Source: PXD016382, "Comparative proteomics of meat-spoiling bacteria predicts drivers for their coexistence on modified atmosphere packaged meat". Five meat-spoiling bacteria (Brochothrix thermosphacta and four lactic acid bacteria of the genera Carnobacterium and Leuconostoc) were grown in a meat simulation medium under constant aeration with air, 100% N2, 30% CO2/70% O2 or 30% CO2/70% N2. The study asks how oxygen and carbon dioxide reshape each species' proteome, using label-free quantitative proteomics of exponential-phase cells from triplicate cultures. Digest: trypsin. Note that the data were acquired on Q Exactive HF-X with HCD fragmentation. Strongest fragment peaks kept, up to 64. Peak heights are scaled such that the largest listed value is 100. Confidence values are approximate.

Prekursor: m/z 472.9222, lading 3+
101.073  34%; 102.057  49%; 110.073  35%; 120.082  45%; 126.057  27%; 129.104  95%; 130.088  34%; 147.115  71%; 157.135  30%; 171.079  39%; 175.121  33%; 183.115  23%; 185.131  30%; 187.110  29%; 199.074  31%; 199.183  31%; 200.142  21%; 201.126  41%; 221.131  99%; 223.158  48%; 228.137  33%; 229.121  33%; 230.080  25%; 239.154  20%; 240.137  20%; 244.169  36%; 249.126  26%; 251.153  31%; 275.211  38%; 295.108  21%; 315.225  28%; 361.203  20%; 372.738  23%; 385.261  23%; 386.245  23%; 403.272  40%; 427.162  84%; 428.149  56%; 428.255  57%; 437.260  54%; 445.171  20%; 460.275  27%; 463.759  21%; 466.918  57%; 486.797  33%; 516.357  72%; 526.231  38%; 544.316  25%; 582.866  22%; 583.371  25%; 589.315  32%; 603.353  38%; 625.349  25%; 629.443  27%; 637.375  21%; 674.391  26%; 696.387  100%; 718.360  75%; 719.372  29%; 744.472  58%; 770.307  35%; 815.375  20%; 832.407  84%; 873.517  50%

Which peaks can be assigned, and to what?
147.115 y1
275.211 y2
403.272 y3
516.357 y4
629.443 y5
315.225 y5^2
744.472 y6
372.738 y6^2
873.517 y7
437.260 y7^2
486.797 y8^2
544.316 y9^2
445.171 b4
129.104 y1-H2O
130.088 y1-NH3
385.261 y3-H2O
386.245 y3-NH3
428.255 y7-H2O^2
199.074 b2-NH3
427.162 b4-H2O
428.149 b4-NH3
526.231 b5-H2O
770.307 b7-H2O
101.073 a1
466.918 precursor-H2O^3
102.057 immonium E

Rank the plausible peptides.
QSNDVEDLIQKK, 99%

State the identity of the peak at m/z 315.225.
The ion observed at m/z 315.225 is y5^2. It represents the last 5 residues (LIQKK), charge 2+.